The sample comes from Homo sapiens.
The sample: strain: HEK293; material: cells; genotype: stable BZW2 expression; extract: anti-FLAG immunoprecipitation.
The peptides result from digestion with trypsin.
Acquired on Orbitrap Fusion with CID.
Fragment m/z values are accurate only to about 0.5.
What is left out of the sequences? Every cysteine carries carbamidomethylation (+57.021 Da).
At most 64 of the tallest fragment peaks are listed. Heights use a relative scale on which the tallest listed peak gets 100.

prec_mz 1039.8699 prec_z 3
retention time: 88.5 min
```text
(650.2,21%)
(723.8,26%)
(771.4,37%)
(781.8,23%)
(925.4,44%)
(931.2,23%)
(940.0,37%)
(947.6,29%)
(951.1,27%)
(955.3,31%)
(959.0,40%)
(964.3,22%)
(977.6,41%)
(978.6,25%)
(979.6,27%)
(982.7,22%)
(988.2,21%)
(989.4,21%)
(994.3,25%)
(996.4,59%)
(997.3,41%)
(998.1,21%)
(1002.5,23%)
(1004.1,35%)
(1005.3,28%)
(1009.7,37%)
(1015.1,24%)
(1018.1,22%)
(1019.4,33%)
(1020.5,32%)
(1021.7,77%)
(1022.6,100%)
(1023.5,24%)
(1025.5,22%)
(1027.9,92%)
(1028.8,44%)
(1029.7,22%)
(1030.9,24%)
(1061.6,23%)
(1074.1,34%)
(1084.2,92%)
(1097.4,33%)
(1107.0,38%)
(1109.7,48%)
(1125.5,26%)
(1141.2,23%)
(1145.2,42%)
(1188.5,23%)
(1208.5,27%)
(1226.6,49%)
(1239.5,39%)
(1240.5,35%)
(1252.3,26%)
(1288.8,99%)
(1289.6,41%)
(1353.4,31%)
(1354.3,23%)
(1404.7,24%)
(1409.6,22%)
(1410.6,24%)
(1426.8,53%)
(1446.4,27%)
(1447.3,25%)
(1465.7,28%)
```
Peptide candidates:
1. EK[+8.0142]FEPTVFR[+10.0083]DTLVQGLNEAGDDLEAVAK[+8.0142] (confidence 0.90)
Elemental formula: C118[13C]18H215N27[15N]8O47
Intensity explained: 26%
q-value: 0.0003
From protein: eIF5-mimic protein 1 (BZW2, Q9Y6E2)
Residues: 23-50
Protein's organism: Homo sapiens
Observed mass: 3116.588 Da
Stretches of unproven order: E1-K2, P5-Q14, G15-L16, G20-K28
Assigned peaks:
- y9, 925.4
- b16-H2O(2+), 931.2
- b16(2+), 940.0
- y10, 996.4
- y10 13C, 997.3
- b18(2+), 1061.6
- b19(2+), 1097.4
- y11, 1125.5
- y12, 1239.5
- y12 13C, 1240.5
- y24(2+), 1288.8
- y25(2+), 1353.4
- y14, 1409.6
- y14 13C, 1410.6
- y26(2+), 1426.8